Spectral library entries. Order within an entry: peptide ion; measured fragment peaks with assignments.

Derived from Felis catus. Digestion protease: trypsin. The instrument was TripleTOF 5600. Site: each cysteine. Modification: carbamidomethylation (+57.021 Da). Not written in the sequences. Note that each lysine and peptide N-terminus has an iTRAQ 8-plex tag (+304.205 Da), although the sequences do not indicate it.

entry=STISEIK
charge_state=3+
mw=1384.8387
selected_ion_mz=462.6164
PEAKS
1090.503 73
823.439 73
822.454 294 = b5
804.444 184 = b5-H2O
794.474 147
786.437 83
780.491 97 = y4
776.435 110
725.327 73
693.455 110 = y3
693.397 367 = b4
675.394 587 = b4-H2O
606.366 183 = b3
578.386 157 = a3
564.401 487 = y2
562.359 183
534.363 183
493.304 671
493.279 554
492.296 204
475.303 440
475.283 371 = b2-H2O
475.270 627
465.296 340 = a2
457.270 332
451.325 999 = y1
451.311 999
450.304 230
449.255 257
431.245 267
392.245 514 = b1
374.230 854
362.230 231
323.216 230
323.184 814
317.186 294
305.213 158 = whole tag
305.212 404
223.202 230
221.197 214
219.201 330
219.189 601
203.183 550
201.188 404
201.177 404
189.089 331
188.150 221
174.131 330
163.105 701
163.094 550
161.108 587
160.089 738
158.081 668
147.111 221
145.106 294
143.111 222
139.083 294
130.081 231
129.101 203
//
ID confidence: near certain, 98%

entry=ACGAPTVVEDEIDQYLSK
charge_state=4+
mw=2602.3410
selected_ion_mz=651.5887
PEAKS
1739.895 110
1620.828 168
1301.691 145
1057.596 106 = y6
961.525 192
961.498 174 = b7
961.469 200
943.497 279 = b7-H2O
933.519 121
862.471 219 = y12-H2O 2+
862.437 314 = b6
862.415 199
844.449 119
844.416 252 = b6-H2O
814.493 100 = y4
770.353 165
752.352 99
724.384 93
665.311 112
664.346 759 = b4
664.325 900
636.346 427 = a4
593.299 780 = b3
538.374 193
538.351 999 = y2
538.331 267
536.297 101
536.276 161 = b2
526.297 105
522.334 126
502.290 129
473.206 106
458.262 106
451.321 395 = y1
451.302 353
449.256 179
397.247 121
376.248 493 = b1
374.119 134 = internal EDE
344.153 235
305.200 134
280.167 168
245.076 234
244.093 166
229.120 112
227.071 126
223.197 93
221.193 175
219.195 353
205.190 127
203.186 197
201.193 127
201.182 293
199.107 106
197.131 92
181.097 228
173.055 134
171.112 106
153.107 126
145.107 113
143.110 106
139.088 99
136.076 629 = imm(Y)
133.061 126
//
ID confidence: near certain, 99%

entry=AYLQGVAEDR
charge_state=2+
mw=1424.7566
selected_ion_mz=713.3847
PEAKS
1425.742 802
1407.717 130
1291.597 117
1285.683 102
1285.614 88
1281.624 107
1279.666 110
1266.596 90
1265.689 61
1251.624 120
1207.623 88
1207.573 144
1206.492 106
1205.595 83
1122.588 79
1122.448 74
1121.631 163
1121.564 999
1121.503 252
1121.465 145
1103.502 134
1050.520 232 = y9
1021.470 97
1006.458 65
992.545 74
992.499 154
944.385 70
936.527 80
887.481 83
873.521 99
838.403 133
837.471 69 = b5
774.375 119 = y7
766.419 171
652.411 80
649.312 62
646.329 104
560.320 80
547.369 70
539.324 102
539.302 88
533.321 79
482.310 126
434.260 74
433.267 74
420.240 167
418.298 83
417.233 116
417.208 97
376.250 313 = b1
315.176 64
305.207 111
290.146 178 = y2
219.195 108
203.183 130
201.185 327
175.121 429 = y1
166.104 154
166.094 75
160.085 74
147.111 159
145.109 83
143.102 83
141.100 88
//
ID confidence: near certain, 99%

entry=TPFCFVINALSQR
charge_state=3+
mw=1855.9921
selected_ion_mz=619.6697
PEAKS
1207.604 136 = y10
1047.596 172 = y9
957.530 142
957.494 221 = b5
957.467 211
900.542 162 = y8
900.503 165
810.438 162
810.409 374 = b4
801.500 162
801.457 835 = y7
801.427 221
784.436 171 = y7-NH3
719.404 494
688.389 509
688.364 543 = y6
671.351 174 = y6-NH3
650.385 510 = b3
650.351 171
622.357 133
601.404 268
583.394 191
583.372 133
574.326 355 = y5
565.384 470
565.302 124
565.285 148
503.310 156 = b2
503.288 211 = y4
485.298 142 = b2-H2O
451.309 162
450.348 392
450.335 162
449.348 201
436.249 124
434.341 153
432.344 451
432.326 143
431.340 238
418.291 143
414.330 481
413.325 266
406.259 999 = b1
405.163 126
396.318 310
395.317 192
394.318 162
390.211 337 = y3
388.248 952
362.234 268
314.154 184
305.208 220
299.171 307 = internal INA
280.120 200
269.141 124
228.137 190
219.195 184
217.132 152
213.090 171
201.182 191
175.117 219 = y1
159.090 143
158.096 124 = y1-NH3
133.041 190 = imm(C(cam))
//
ID confidence: near certain, 99%

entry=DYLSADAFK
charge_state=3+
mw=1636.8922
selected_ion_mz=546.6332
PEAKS
1040.518 21 = b7
970.451 19
969.474 181 = b6
784.467 23
784.445 30 = y4
783.420 91 = b4
783.412 18
783.393 31
776.422 18
776.392 24
765.408 214 = b4-H2O
765.380 53
697.363 18
696.405 50
696.382 233 = b3
696.348 18
669.433 42
669.404 43
668.385 157 = a3
598.406 34
598.379 213 = y2
583.298 768 = b2
582.303 20
555.304 265 = a2
468.275 19
452.332 26
451.313 481 = y1
450.310 26
420.237 999 = b1
419.246 29 = y5-H2O 2+
419.223 28
383.206 23
376.248 21
346.176 21
322.234 32
305.211 67 = whole tag
274.103 90 = internal SAD
233.131 28
223.201 67
221.191 53
219.194 131
215.118 43
205.190 95
203.184 102
201.184 232
201.124 18 = internal LS
191.118 33
187.071 47 = internal AD
183.113 25 = internal LS-H2O
159.076 118 = internal SA
153.108 21
149.117 33
147.110 35
145.109 52
145.100 38
143.105 91
141.094 31
141.067 33
139.088 35
136.076 152 = imm(Y)
131.082 69 = internal SA-CO
130.087 21
129.102 27
103.055 19
//
ID confidence: near certain, 99%

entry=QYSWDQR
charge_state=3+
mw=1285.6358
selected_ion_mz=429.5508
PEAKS
855.401 45
854.373 123 = y6
841.416 124
758.368 59
747.386 40
701.303 40
691.323 295 = y5
674.295 90 = y5-NH3
648.330 123
643.351 84
605.210 84
604.283 124 = y4
570.238 98
551.303 79
539.285 98
535.289 33
534.270 183
521.265 79
451.325 98
433.276 458 = b1
418.204 118 = y3
405.270 84 = a1
401.171 99 = y3-NH3
392.251 157
389.162 118
389.147 118 = internal SWD
374.240 238
374.220 118
364.245 104
323.176 295
322.236 157
318.124 98
312.158 79
305.211 99 = whole tag
303.178 999 = y2
286.153 202 = y2-NH3
273.124 123
268.139 118
219.196 138
205.189 157
201.183 247
188.098 134
175.120 562 = y1
170.061 138
163.100 442
161.109 138
160.087 276
159.090 292 = imm(W)
158.091 177 = y1-NH3
158.072 197
154.061 118
153.108 662
145.098 143
143.105 222
139.090 138
136.075 913 = imm(Y)
//
ID confidence: near certain, 99%